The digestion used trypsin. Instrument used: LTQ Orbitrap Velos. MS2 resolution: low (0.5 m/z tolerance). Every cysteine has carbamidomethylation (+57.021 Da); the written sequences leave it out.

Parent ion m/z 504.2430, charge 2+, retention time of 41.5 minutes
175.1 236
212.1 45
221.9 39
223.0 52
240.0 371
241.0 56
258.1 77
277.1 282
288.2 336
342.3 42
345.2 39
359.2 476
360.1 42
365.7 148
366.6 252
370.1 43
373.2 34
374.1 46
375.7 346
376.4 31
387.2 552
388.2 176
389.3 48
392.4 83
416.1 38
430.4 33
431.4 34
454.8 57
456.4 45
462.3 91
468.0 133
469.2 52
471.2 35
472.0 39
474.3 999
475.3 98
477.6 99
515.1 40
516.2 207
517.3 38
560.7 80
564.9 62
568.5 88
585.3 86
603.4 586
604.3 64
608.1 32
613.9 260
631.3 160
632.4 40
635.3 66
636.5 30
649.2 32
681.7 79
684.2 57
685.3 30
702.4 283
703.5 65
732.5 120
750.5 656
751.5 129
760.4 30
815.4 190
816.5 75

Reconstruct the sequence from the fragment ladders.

From precursor m/z 504.2430 and charge 2+, the neutral mass comes to 1006.471 Da.

y series | from C-terminus | start H2O + H+ (19.018):
y1 175.1: +156.1 = R
y2 288.2: +113.1 = L/I
y3 359.2: +71.0 = A
y4 474.3: +115.1 = D
y5 603.4: +129.1 = E
y6 750.5: +147.1 = F
The last y ion falls 257.0 short of MH+, which corresponds to perhaps A + W, or C(+57.02) + P, or E + K/Q, or R + T (order unknown)

b-ion series, N-terminus onward, starting at 1.007 (a proton):
b2 258.1: +257.1 = perhaps A + W, or C(+57.02) + P, or E + K/Q, or R + T (order unknown)
b ion 649.2: +391.1 = an unread stretch
Step from the last b ion to MH+ less water: 340.3 = an unread stretch

These steps get as far as <257.1>FEDALR, leaving the gaps open. Leu and Ile weigh the same, so both are written L.

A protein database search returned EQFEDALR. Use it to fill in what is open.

257.1: EQ, 257.101 by calculation
The whole peptide comes to 1006.472 Da, against 1006.471 measured.

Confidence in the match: very strong
Matched peaks:
175.1 → y1
240.0 → b2-H2O
258.1 → b2
288.2 → y2
342.3 → y3-NH3
359.2 → y3
360.1 → y3 isotope
375.7 → y6++
387.2 → b3-H2O
456.4 → y4-H2O
474.3 → y4
475.3 → y4 isotope
516.2 → b4-H2O
585.3 → y5-H2O
603.4 → y5
604.3 → y5 isotope
631.3 → b5-H2O
632.4 → b5-H2O isotope
649.2 → b5
702.4 → b6-H2O
703.5 → b6-H2O isotope
732.5 → y6-H2O
750.5 → y6
751.5 → y6 isotope
815.4 → b7-H2O